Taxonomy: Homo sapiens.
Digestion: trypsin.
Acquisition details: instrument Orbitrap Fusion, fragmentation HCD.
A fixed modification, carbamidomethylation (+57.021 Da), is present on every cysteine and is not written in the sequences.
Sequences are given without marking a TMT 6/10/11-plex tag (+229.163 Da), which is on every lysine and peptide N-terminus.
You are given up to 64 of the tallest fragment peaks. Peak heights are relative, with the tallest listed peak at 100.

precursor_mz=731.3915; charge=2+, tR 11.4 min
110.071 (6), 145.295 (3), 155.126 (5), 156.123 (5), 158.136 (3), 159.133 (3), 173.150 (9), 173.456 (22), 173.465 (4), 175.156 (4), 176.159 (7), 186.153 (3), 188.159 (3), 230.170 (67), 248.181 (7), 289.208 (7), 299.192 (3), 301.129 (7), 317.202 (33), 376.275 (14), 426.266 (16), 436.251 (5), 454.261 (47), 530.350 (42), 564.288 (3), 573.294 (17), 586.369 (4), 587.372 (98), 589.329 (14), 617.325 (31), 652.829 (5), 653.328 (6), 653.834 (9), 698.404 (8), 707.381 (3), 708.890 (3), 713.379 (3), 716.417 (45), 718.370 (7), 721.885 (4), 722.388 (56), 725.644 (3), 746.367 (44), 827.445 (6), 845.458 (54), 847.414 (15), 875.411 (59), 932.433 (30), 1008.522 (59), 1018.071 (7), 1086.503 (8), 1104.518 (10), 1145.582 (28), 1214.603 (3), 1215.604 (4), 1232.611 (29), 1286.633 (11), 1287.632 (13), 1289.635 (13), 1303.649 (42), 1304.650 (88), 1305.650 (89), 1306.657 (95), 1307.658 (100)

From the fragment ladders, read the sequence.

The neutral mass of the precursor (m/z 731.3915, 2+) is 1460.768 Da.

y ladder (C-terminus first), start = water + proton (19.018):
y1 376.275: +357.257 = K(+229.16)
y3 530.350: +154.075 = a gap that could be G + P
y4 587.372: +57.022 = G
y5 716.417: +129.045 = E
y6 845.458: +129.041 = E
y7 1008.522: +163.064 = Y
y8 1145.582: +137.060 = H
Interval from the last y ion to the full peptide (MH+): 316.19 = S with the terminal +229.16

b series read N-terminus first; origin at a proton (1.007):
b1 317.202: +316.195 = S with the terminal +229.16
b2 454.261: +137.059 = H
b3 617.325: +163.064 = Y
b4 746.367: +129.042 = E
b5 875.411: +129.044 = E
b6 932.433: +57.022 = G
b8 1086.503: +154.070 = a gap that could be G + P
End of the b ladder to MH+ - H2O: 357.26 = K(+229.16)

Together the steps give SHYEEG[154.070]K, with each open stretch written as its mass.

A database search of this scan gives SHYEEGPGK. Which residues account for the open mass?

- PG: calculated 154.074, observed 154.070
The whole peptide comes to 1460.767 Da, against 1460.768 measured.

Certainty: 99%
Identified fragments: 587.372 -> y4; 230.170 -> intact tag; 1008.522 -> y7; 875.411 -> b5; 722.388 -> precursor-H2O²⁺; 845.458 -> y6; 454.261 -> b2; 716.417 -> y5; 746.367 -> b4; 530.350 -> y3; 317.202 -> b1; 617.325 -> b3; 932.433 -> b6; 1145.582 -> y8; 573.294 -> y8²⁺; 426.266 -> a2; 847.414 -> a5; 376.275 -> y1; 589.329 -> a3; 1086.503 -> b8; 698.404 -> y5-H2O; 289.208 -> a1; 301.129 -> internal HY; 718.370 -> a4; 110.071 -> imm. H; 827.445 -> y6-H2O; 436.251 -> b2-H2O; 564.288 -> y8-H2O²⁺